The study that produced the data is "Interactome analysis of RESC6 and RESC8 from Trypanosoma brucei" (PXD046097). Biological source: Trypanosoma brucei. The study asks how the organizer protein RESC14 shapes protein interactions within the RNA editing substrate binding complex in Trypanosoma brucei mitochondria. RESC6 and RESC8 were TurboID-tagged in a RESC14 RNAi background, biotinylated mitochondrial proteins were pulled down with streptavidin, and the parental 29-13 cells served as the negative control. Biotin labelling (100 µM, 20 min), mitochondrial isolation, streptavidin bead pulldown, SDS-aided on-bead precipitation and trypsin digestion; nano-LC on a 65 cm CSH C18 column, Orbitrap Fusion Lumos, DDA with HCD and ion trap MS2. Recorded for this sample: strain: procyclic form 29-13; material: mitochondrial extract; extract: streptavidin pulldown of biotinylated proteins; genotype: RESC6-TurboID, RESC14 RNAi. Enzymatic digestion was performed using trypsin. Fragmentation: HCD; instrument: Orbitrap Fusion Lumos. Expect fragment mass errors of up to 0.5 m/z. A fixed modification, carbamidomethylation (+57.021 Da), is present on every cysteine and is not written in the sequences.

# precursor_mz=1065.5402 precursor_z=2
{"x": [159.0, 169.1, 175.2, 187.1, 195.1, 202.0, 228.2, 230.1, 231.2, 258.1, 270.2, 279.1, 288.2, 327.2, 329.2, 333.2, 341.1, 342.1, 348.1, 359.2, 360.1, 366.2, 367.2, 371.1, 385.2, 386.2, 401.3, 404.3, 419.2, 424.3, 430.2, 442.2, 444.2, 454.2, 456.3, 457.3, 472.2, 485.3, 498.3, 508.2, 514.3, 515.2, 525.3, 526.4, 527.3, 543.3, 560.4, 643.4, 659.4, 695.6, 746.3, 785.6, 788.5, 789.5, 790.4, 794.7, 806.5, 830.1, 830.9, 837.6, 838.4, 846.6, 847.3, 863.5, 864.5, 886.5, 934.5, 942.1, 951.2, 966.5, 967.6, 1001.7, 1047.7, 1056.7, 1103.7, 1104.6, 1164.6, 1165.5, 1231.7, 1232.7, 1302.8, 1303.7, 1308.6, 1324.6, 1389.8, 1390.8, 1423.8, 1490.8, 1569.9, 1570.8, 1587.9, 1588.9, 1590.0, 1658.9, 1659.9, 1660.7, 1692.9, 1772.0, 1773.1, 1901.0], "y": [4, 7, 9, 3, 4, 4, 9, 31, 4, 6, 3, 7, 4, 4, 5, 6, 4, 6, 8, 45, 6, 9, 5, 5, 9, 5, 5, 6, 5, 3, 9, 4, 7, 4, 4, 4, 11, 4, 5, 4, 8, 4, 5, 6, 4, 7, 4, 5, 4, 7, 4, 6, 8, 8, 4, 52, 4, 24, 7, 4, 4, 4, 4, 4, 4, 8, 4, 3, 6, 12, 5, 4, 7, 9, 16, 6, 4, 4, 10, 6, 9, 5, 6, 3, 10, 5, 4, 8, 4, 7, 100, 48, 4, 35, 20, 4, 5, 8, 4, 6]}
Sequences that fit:
1. TQEIAPTSAQHCYELLLR	0.99
Modified residues: only the fixed ones
Elemental formula: C92H148N26O30S
Monoisotopic mass: 2129.0575 Da
Bonds covered: 16 of 17
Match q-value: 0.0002
Protein: Uncharacterized protein (Tb10.6k15.1120, Q38A46)
Position in protein: 560-577
Neutral mass: 2129.066 Da
Assigned peaks:
mz,ion
1587.9,y13
794.7,y13^2
1588.9,y13 isotope
359.2,b3
1658.9,y14
230.1,b2
830.1,y14^2
1659.9,y14 isotope
1103.7,y8
966.5,y7
472.2,b4
1231.7,y9
1389.8,y11
1302.8,y10
1056.7,parent-H2O^2
175.2,y1
789.5,y6-NH3
886.5,y15^2
514.3,y4
1772.0,y15
1490.8,y12
788.5,y6-H2O
1570.8,y13-NH3
543.3,b5
444.2,a4
1232.7,y9 isotope
1104.6,y8 isotope
360.1,b3 isotope
951.2,y16^2
342.1,b3-NH3
526.4,b5-NH3
1901.0,y16
525.3,b5-H2O
1390.8,y11 isotope
1303.7,y10 isotope
967.6,y7 isotope
643.4,y5
401.3,y3
1569.9,y13-H2O
806.5,y6
288.2,y2
1773.1,y15 isotope
341.1,b3-H2O
454.2,b4-H2O
790.4,y6-NH3 isotope
1164.6,b11
270.2,y2-H2O
1324.6,b12